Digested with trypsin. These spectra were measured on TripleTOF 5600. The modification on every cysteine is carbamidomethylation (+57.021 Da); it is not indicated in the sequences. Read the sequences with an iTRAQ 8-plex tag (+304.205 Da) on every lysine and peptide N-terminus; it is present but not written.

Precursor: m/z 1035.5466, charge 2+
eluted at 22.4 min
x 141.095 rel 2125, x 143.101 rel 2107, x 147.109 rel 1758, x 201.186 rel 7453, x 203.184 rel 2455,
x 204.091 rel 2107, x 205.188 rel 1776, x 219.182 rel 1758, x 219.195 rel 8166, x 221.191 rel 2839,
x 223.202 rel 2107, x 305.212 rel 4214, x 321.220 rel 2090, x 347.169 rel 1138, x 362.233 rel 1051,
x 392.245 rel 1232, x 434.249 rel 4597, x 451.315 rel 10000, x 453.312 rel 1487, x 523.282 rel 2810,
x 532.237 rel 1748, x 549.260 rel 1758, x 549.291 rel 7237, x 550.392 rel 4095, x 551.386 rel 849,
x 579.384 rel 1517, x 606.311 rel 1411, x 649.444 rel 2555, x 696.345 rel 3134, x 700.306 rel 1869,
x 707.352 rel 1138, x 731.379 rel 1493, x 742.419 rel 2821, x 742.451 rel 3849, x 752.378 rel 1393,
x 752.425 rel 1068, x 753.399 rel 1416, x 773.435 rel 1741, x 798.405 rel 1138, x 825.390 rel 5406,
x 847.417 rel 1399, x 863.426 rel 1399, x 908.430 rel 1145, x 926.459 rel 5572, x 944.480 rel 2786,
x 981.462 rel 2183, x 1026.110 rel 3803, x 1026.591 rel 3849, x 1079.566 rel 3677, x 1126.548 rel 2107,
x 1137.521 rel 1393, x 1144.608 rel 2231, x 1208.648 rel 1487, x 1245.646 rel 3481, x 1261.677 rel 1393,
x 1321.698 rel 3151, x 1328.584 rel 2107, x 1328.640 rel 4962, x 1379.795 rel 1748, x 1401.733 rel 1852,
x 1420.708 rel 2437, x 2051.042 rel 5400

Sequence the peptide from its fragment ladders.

Precursor m/z 1035.5466 at 2+ works out to 2069.079 Da neutral mass.

y series, reading in from the C-terminus, initial value water plus a proton (19.018):
y1 451.315: +432.297 = K(+304.21)
y2 579.384: +128.069 = Q
y3 742.451: +163.067 = Y
y 1144.608: +402.157 = an open gap
y 1245.646: +101.038 = T
What remains between the final y ion and the whole peptide (MH+)? 824.44 = an open gap

b series, read from the N-terminus, starting from a proton (1.007):
b1 434.249: +433.242 = E with the terminal +304.21
b2 549.291: +115.042 = D
b3 696.345: +147.054 = F
b4 825.390: +129.045 = E
b 1126.548: +301.158 = an open gap

Between the cleavages of b 1126.548 and y 1144.608, by the precursor mass: 200.06 = tentatively A + E, order unknown
Between the cleavages of b 1126.548 and y 742.451, by the precursor mass: 202.09 = tentatively A + M, or T + T, order unknown

Reading, N- to C-terminus: EDFET(200.06 Da)(202.09 Da)YQK (unresolved stretches are given as masses).

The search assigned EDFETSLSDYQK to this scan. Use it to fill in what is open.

Gap 200.06 -> SL (200.116)
Gap 202.09 -> SD (202.059)
Calculated mass 2069.041 Da; observed 2069.079 Da.

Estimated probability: 0.99
Peak labels:
451.315,y_1
549.291,b_2
926.459,b_5
825.390,b_4
1328.640,b_9
434.249,b_1
305.212,cleaved tag
742.451,y_3
1245.646,y_8
696.345,b_3
1144.608,y_7
1126.548,b_7
579.384,y_2
752.378,y_10-18^2
908.430,b_5-18